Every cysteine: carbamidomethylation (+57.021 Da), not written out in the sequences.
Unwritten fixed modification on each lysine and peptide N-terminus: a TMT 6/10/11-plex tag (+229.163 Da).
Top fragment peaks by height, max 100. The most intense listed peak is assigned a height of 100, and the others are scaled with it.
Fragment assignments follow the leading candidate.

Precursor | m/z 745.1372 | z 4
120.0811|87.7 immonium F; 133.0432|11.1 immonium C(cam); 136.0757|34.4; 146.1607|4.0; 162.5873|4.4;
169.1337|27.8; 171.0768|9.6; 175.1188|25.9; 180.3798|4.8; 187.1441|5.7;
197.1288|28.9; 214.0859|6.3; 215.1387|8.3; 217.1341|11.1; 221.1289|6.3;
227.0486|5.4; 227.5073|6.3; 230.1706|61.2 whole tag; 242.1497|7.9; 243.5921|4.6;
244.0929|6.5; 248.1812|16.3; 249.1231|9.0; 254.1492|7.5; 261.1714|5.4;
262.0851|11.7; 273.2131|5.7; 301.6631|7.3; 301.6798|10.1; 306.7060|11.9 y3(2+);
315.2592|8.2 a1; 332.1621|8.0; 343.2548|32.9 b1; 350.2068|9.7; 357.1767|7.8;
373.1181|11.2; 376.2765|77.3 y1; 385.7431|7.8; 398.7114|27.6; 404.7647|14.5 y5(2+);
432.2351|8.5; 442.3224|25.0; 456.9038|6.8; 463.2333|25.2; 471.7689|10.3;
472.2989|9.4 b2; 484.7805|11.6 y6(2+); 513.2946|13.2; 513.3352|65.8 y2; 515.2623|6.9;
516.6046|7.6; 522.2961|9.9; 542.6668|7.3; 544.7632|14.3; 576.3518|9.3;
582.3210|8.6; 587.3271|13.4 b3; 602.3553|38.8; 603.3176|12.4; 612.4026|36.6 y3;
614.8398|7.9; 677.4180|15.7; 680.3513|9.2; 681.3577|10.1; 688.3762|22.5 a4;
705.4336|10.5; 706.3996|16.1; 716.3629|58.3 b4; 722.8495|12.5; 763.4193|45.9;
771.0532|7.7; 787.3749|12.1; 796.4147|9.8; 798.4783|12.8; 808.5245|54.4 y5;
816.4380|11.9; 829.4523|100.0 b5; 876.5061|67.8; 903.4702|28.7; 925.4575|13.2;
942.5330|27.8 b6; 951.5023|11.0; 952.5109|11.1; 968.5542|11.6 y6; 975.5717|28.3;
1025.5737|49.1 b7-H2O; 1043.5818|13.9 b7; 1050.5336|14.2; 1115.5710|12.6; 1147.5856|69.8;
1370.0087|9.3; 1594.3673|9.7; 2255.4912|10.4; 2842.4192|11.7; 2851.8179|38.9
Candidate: IEDELITFVCETASATCPVVHK
Confidence: near certain
Modified residues: only the fixed ones
Elemental formula: C125[13C]8H215N29[15N]2O41S2
Precursor error: -4.9 ppm
Explained intensity: 42%
Bond coverage: 12 of 21
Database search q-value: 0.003
Protein match: Collagen alpha-1(XIV) chain (COL14A1, Q05707)
Protein's organism: Homo sapiens
Order taken from the database: F8-T16, P18-V19

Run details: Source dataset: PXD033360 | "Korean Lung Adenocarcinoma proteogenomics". Sample organism: Homo sapiens. Sample conditions: material: lung tissue; clinical group: never-smoker lung adenocarcinoma without EGFR or ALK alteration; extract: tryptic peptides, high-pH reversed-phase fraction, global proteome; fraction: 7. Protease: trypsin. Mass spectrometer: Q Exactive. Fragmentation method: HCD.